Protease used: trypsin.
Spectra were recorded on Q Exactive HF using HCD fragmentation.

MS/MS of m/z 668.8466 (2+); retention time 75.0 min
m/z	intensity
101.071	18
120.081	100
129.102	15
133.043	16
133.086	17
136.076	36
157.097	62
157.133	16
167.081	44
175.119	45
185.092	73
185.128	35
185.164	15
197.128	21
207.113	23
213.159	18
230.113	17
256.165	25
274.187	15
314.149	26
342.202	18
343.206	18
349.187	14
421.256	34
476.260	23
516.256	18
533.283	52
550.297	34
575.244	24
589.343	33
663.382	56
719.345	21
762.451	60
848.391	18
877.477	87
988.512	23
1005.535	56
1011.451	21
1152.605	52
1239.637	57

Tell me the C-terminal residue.
R, that is, arginine.

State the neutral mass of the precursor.
It is 1335.679 Da, since (m/z − 1.00728) × 2 gives that value.

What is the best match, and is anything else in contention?
PSFQDVLEFVR [secure]

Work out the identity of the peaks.
101.071,imm. Q
120.081,imm. F
157.097,a2+
167.081,b2-H2O+
175.119,y1+
185.092,b2+
185.164,int. VL-CO
213.159,int. VL
274.187,y2+
314.149,b3-H2O+
342.202,int. VLE
421.256,y3+
550.297,y4+
575.244,b5+
663.382,y5+
762.451,y6+
877.477,y7+
988.512,y8-NH3+
1005.535,y8+
1152.605,y9+
1239.637,y10+